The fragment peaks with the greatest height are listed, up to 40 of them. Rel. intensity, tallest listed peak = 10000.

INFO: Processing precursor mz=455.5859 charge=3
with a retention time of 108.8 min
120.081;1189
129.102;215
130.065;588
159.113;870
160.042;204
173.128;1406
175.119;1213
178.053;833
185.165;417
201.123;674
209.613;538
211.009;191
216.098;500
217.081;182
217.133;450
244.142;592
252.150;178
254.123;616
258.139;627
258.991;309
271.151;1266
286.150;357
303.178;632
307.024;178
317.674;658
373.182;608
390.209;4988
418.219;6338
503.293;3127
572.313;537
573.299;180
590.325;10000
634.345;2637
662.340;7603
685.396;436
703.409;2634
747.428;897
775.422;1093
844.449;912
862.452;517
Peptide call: NRFPFLSLSQR
Confidence: secure, 99%
Mods: none | Elemental formula: C62H97N19O16 | Mass error: -0.1 ppm | Matched intensity: 90% | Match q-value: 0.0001 | Residues the ladder does not order: N1-R2
What each peak is:
* 120.081 = immonium F
* 173.128 = LS-CO internal
* 175.119 = y1
* 201.123 = LS internal
* 209.613 = b3^2
* 216.098 = SQ internal
* 252.150 = y4^2
* 254.123 = b2-NH3
* 258.139 = b4^2
* 271.151 = b2
* 286.150 = y2-NH3
* 303.178 = y2
* 373.182 = y3-NH3
* 390.209 = y3
* 418.219 = b3
* 503.293 = y4
* 572.313 = y5-H2O
* 573.299 = y5-NH3
* 590.325 = y5
* 634.345 = a5
* 662.340 = b5
* 685.396 = y6-H2O
* 703.409 = y6
* 747.428 = a6
* 775.422 = b6
* 844.449 = b7-H2O
* 862.452 = b7

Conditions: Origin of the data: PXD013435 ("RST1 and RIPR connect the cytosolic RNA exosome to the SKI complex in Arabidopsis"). The sample was sourced from Arabidopsis thaliana. Sample details: strain: Col-0; material: flower buds. The peptides result from digestion with trypsin. Analysis was carried out on Q Exactive.